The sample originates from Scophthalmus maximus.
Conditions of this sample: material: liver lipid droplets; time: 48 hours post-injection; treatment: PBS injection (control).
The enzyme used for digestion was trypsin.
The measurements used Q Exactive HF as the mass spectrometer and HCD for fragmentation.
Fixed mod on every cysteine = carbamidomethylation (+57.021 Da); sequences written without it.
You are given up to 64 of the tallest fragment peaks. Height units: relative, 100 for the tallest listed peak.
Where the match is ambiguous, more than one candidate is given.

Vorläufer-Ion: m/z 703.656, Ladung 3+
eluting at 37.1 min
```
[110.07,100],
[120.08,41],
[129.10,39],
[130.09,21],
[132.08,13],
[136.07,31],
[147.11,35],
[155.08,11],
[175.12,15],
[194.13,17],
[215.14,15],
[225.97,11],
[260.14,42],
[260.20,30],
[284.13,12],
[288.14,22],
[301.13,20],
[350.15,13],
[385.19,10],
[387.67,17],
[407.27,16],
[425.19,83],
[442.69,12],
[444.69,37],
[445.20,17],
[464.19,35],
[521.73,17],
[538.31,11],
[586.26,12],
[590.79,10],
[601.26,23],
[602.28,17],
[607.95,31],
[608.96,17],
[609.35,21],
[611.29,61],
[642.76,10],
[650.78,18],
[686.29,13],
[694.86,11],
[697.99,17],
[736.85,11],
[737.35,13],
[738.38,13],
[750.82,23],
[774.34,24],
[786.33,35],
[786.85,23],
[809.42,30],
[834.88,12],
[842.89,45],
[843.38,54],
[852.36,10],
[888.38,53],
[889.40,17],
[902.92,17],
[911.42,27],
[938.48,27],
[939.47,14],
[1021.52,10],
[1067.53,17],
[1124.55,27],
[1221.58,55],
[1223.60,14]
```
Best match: TWHPDHNPGEEAEAMFIK 99%
Modifications: none
Chemical formula: C94H133N25O29S
Calculated monoisotopic mass: 2107.9422 Da
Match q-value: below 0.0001
Protein match: DnaJ homolog subfamily C member 22 (dnajc22, A0A2U9BZR0)
Protein's organism: Scophthalmus maximus
Stretches of unproven order: T1-W2, P4-D5
Marked peaks: 147.11 -> y1 | 260.20 -> y2 | 407.27 -> y3 | 538.31 -> y4 | 609.35 -> y5 | 738.38 -> y6 | 809.42 -> y7 | 938.48 -> y8 | 1067.53 -> y9 | 1124.55 -> y10 | 1221.58 -> y11 | 611.29 -> y11^2 | 736.85 -> y13^2 | 842.89 -> y15^2 | 911.42 -> y16^2 | 607.95 -> y16^3 | 288.14 -> b2 | 425.19 -> b3 | 774.34 -> b6 | 387.67 -> b6^2 | 888.38 -> b7 | 444.69 -> b7^2 | 521.73 -> b9^2 | 586.26 -> b10^2 | 650.78 -> b11^2 | 686.29 -> b12^2 | 750.82 -> b13^2 | 786.33 -> b14^2 | 129.10 -> y1-H2O | 130.09 -> y1-NH3 | 602.28 -> y11-H2O^2 | 260.14 -> a2 | 697.99 -> prec-NH3^3 | 155.08 -> int. PG | 284.13 -> int. PGE | 350.15 -> int. HPD | 464.19 -> int. PDHN | 110.07 -> H immonium | 120.08 -> F immonium | 737.35 -> y13^2 13C | 843.38 -> y15^2 13C